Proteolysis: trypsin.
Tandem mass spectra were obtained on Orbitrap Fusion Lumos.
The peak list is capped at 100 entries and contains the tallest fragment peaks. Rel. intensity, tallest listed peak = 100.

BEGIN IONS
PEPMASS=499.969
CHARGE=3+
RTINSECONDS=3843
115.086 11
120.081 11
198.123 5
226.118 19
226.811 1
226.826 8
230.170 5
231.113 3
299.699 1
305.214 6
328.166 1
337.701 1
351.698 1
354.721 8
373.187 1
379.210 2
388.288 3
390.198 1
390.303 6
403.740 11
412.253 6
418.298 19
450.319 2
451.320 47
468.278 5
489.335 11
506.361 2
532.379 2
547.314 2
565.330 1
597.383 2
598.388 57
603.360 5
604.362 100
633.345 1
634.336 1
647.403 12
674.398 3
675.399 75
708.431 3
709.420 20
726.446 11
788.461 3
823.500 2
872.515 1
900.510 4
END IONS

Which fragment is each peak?
604.362 [b3+], 675.399 [b4+], 598.388 [y2+], 451.320 [y1+], 709.420 [y3-NH3+], 226.118 [internal PQ], 418.298 [b1+], 647.403 [a4+], 726.446 [y3+], 489.335 [b2+], 403.740 [y4-NH3++], 120.081 [Imm-F], 305.214 [intact tag], 412.253 [y4++], 390.303 [a1+], 198.123 [internal PQ-CO], 900.510 [b6+], 708.431 [y3-H2O+], 823.500 [y4+], 872.515 [a6+], 373.187 [internal PQF], 299.699 [y2++]

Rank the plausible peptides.
  (+304.21)-LADAPQFK(+304.21), probability 0.99

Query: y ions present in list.
y1, y2, y3 and y4.

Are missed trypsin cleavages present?
Count: 0.

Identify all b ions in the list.
b1, b2, b3, b4 and b6.